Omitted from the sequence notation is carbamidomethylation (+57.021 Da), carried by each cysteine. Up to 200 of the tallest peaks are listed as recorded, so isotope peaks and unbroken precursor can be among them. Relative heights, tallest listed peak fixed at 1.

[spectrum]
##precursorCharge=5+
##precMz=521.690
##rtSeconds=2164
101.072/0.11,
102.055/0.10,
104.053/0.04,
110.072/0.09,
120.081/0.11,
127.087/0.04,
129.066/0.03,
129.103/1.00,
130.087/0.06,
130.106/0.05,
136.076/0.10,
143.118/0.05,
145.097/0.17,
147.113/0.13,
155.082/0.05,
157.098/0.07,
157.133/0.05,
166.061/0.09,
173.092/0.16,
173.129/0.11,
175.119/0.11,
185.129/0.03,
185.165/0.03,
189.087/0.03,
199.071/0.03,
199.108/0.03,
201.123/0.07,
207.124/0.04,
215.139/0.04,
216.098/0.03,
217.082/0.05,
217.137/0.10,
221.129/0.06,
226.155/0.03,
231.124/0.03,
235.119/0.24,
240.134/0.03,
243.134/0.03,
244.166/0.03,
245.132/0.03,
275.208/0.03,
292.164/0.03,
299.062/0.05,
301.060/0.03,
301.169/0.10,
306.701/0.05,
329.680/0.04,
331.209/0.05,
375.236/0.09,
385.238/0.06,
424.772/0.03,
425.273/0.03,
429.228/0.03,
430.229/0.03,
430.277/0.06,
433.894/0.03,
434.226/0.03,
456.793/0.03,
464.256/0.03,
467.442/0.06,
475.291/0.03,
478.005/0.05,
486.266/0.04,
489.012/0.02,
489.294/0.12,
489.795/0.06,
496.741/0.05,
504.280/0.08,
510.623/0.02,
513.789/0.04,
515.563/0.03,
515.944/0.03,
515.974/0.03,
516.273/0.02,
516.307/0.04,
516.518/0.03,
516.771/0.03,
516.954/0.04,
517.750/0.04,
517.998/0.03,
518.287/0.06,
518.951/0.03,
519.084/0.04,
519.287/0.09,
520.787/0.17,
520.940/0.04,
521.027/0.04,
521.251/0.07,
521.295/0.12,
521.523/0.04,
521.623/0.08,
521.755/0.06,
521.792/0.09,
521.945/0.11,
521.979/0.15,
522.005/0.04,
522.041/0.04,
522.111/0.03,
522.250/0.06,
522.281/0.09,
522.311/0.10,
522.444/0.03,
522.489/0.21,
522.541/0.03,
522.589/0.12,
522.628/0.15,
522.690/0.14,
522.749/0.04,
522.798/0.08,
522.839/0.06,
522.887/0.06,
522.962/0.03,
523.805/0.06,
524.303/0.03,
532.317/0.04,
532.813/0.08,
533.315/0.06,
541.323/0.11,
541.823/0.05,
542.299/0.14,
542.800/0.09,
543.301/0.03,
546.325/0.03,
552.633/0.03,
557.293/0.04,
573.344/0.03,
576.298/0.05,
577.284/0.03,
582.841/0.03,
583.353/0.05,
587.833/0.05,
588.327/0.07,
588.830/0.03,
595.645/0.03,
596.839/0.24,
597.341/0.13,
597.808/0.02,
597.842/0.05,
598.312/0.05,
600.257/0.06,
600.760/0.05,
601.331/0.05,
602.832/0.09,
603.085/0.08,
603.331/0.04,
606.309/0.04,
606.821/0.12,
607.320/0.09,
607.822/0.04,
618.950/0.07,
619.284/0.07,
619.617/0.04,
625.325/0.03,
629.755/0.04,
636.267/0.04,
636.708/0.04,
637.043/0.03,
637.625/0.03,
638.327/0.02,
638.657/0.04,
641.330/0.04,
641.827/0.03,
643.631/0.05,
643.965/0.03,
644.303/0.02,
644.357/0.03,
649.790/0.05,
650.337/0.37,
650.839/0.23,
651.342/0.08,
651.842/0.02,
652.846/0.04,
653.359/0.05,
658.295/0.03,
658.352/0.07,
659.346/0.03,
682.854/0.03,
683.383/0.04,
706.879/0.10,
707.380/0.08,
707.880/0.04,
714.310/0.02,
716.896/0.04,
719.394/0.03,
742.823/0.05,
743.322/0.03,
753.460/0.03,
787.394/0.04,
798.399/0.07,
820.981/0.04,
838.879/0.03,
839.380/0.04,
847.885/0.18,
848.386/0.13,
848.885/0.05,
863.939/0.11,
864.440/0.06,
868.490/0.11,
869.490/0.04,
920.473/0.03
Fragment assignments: y1 = 147.113 | y4 = 475.291 | y5 = 546.325 | y6 = 683.383 | y9++ = 513.789 | y10++ = 542.299 | y11++ = 606.821 | y12++ = 650.337 | y12+++ = 433.894 | y13++ = 706.879 | b7++ = 424.772 | b8++ = 489.294 | b9++ = 532.813 | b10++ = 596.839 | y1-H2O = 129.103 | y1-NH3 = 130.087 | y11-NH3++ = 598.312 | y12-H2O++ = 641.330 | b10-H2O++ = 587.833 | b10-NH3++ = 588.327 | parent-NH3^5 = 518.287 | immonium Q = 101.072 | immonium E = 102.055 | immonium H = 110.072 | y1-H2O M+1 = 130.106 | b7++ M+1 = 425.273 | y12+++ M+1 = 434.226 | b8++ M+1 = 489.795 | b9++ M+1 = 533.315 | y10++ M+1 = 542.800 | y10++ M+2 = 543.301 | b10-NH3++ M+1 = 588.830 | b10++ M+1 = 597.341 | b10++ M+2 = 597.842 | y11++ M+1 = 607.320 | y11++ M+2 = 607.822 | y12-H2O++ M+1 = 641.827 | y12++ M+1 = 650.839 | y12++ M+2 = 651.342 | y12++ M+3 = 651.842 | y13++ M+1 = 707.380 | y13++ M+2 = 707.880
Match: KHKLEVLESQLSEGSQKHASLQK
How sure: 90%
Not ruled out: n/a
Modifications: none | Explained intensity: 32% | Cleavages seen: 12 of 22 | Taxon: Homo sapiens | Observed mass: 2603.414 Da | Order taken from the database: K1-L7, S15-K17, S20-Q22

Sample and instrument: In terms of species, the sample is from Homo sapiens. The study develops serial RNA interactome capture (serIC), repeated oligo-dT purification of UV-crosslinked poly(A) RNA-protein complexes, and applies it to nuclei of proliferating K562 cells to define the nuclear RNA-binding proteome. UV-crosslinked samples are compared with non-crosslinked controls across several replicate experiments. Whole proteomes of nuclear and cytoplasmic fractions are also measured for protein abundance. Sample conditions: strain: K562; material: cytoplasmic fraction; extract: total protein; method: nanoLC-MS/MS Q Exactive Plus, data-dependent; fraction: unfractionated. Digestion enzyme: trypsin. Frag. method: HCD.